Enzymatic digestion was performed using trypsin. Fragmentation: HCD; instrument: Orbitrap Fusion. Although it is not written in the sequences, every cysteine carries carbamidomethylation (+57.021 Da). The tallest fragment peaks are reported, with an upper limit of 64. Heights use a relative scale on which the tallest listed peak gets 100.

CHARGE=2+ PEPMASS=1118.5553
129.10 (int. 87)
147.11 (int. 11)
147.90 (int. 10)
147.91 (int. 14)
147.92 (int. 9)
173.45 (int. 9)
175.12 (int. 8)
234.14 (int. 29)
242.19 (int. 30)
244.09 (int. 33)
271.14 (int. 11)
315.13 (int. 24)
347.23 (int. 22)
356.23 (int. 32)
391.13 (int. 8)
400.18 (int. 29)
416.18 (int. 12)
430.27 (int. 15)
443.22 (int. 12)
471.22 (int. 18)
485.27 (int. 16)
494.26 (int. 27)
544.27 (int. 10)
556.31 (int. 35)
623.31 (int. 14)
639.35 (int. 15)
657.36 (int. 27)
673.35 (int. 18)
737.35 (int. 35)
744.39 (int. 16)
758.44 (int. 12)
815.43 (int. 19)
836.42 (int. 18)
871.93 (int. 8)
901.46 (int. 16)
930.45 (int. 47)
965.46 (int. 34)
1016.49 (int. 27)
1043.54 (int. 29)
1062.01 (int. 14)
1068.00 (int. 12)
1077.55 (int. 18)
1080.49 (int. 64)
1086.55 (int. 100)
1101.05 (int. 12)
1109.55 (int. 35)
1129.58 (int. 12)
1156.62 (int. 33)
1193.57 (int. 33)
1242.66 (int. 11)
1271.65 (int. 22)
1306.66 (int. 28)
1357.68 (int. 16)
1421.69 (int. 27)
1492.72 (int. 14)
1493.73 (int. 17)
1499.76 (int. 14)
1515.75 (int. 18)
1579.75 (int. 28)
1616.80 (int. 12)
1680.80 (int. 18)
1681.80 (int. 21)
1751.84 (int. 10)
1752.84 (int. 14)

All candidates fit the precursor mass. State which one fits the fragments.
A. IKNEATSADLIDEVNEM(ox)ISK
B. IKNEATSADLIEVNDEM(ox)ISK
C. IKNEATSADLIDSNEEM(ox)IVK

A

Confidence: high, 99%
Assigned peaks: 129.10: y1-H2O, 147.11: y1, 234.14: y2, 242.19: b2, 244.09: int(NE), 315.13: int(NEA), 347.23: y3, 356.23: b3, 391.13: int(NEM(ox)), 416.18: int(NEAT), 430.27: y4-CH4SO, 443.22: int(KNEA), 485.27: b4, 494.26: y4, 556.31: b5, 623.31: y5, 639.35: b6-H2O, 657.36: b6, 673.35: y6-CH4SO, 737.35: y6, 744.39: b7, 815.43: b8, 836.42: y7, 871.93: b16++, 901.46: y8-CH4SO, 930.45: b9, 965.46: y8, 1016.49: y9-CH4SO, 1043.54: b10, 1062.01: y19++, 1080.49: y9, 1086.55: precursor-CH4SO++, 1109.55: precursor-H2O++, 1129.58: y10-CH4SO, 1156.62: b11, 1193.57: y10, 1242.66: y11-CH4SO, 1271.65: b12, 1306.66: y11, 1357.68: y12-CH4SO, 1421.69: y12, 1492.72: y13, 1493.73: y13 isotope, 1499.76: b14, 1515.75: y14-CH4SO, 1579.75: y14, 1616.80: y15-CH4SO, 1680.80: y15, 1681.80: y15 isotope, 1751.84: y16, 1752.84: y16 isotope